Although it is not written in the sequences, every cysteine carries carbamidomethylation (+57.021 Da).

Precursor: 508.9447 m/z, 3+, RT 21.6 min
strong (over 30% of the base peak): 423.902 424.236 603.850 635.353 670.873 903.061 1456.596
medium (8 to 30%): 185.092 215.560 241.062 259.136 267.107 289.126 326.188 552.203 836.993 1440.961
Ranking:
1) SPAPIAKPKPESM[Oxidation]R (0.60)
Peak labels: {"185.092": "b2+", "423.902": "y11+++", "424.236": "y11+++ M+1", "635.353": "y11++", "670.873": "y12++"}

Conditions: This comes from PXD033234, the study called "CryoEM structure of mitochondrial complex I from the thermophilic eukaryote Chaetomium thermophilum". Species sampled: Thermochaetoides thermophila. Recorded for this sample: material: purified mitochondrial complex I. Protease used: trypsin. Acquisition: HCD on Orbitrap Fusion Lumos.